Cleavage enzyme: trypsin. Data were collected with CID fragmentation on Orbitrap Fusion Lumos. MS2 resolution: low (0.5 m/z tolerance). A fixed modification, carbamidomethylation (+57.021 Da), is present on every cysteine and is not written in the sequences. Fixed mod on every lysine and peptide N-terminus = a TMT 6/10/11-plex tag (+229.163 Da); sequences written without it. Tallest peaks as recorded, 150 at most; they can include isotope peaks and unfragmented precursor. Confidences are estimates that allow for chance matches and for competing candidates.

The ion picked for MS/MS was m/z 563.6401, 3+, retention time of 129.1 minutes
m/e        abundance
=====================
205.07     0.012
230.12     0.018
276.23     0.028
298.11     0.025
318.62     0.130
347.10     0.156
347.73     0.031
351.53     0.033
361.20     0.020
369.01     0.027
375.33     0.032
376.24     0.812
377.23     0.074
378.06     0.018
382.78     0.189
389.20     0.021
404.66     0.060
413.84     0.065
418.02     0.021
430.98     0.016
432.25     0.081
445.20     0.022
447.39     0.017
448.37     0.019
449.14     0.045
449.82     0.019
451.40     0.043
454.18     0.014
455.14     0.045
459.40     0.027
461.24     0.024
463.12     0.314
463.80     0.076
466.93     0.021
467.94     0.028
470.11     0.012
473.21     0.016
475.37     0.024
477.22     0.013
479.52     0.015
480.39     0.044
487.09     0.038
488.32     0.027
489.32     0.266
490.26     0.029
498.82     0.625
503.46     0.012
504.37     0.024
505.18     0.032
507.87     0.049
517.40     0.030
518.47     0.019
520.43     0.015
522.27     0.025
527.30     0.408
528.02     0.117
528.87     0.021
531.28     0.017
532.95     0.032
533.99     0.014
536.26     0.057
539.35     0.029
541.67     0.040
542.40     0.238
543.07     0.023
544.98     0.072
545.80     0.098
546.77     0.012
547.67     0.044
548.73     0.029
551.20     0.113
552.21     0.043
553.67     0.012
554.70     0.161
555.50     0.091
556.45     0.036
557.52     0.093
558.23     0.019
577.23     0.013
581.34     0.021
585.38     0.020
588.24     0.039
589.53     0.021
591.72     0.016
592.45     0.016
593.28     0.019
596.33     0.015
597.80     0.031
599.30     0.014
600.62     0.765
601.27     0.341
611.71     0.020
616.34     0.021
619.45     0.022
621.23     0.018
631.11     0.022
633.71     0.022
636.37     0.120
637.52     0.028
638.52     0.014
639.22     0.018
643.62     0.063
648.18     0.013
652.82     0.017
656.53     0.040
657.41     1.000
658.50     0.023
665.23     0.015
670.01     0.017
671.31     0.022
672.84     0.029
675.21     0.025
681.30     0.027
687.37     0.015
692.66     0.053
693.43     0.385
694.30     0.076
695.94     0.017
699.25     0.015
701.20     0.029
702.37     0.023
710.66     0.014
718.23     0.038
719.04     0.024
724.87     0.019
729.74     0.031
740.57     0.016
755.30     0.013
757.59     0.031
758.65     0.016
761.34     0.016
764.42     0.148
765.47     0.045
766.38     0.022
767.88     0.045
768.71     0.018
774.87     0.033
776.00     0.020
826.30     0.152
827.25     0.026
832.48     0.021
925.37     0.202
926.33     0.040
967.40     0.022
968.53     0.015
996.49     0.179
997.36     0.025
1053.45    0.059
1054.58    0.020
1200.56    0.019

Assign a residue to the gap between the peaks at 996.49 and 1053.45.
The distance between the peaks is 56.96, which fits the residue mass of glycine (G), 57.02.

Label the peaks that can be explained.
318.62 is y3^2+ | 347.10 is y4^2+ | 376.24 is y1 | 382.78 is y5^2+ | 432.25 is y6^2+ | 463.12 is b7^2+ | 489.32 is y2 | 490.26 is y2 isotope | 498.82 is b8^2+ | 527.30 is b9^2+ | 557.52 is parent-H2O^3+ | 600.62 is b10^2+ | 636.37 is y3 | 637.52 is y3 isotope | 657.41 is b11^2+ | 693.43 is y4 | 694.30 is y4 isotope | 764.42 is y5 | 765.47 is y5 isotope | 826.30 is b6 | 827.25 is b6 isotope | 925.37 is b7 | 926.33 is b7 isotope | 996.49 is b8 | 997.36 is b8 isotope | 1053.45 is b9 | 1054.58 is b9 isotope

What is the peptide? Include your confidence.
FSM[Oxidation]GSAVAGM[Oxidation]LK [confident, 99%]

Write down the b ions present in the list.
b6, b7, b8, b9, b10 and b11.